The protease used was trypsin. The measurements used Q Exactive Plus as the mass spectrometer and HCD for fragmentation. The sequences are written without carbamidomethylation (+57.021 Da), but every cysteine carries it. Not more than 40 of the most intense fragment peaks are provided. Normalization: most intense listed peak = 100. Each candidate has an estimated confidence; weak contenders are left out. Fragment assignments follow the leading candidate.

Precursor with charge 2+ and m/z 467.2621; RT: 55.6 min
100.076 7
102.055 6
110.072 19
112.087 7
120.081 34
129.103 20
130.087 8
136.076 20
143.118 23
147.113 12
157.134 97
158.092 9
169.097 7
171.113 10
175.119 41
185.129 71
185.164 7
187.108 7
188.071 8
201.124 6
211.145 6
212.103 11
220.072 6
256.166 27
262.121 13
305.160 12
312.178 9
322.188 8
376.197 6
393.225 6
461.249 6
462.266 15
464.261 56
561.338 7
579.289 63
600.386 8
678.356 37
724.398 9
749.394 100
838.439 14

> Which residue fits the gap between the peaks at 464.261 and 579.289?
Gap: 115.028 | Match: aspartate (D) | Residue mass: 115.027

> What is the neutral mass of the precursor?
932.510 Da, from (m/z − 1.00728) × 2.

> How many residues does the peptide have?
Length: 9 residues.

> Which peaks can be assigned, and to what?
imm(R-NH3)	112.087
imm(F)	120.081
internal-AV-CO	143.118
a2	157.134
y1-NH3	158.092
internal-AV	171.113
y1	175.119
b2	185.129
b3	256.166
y2-NH3	305.160
y2	322.188
y3-NH3	376.197
y3	393.225
y4	464.261
y5	579.289
y6	678.356
y7	749.394

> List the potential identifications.
ALAVDAAFR
Est. probability: 99%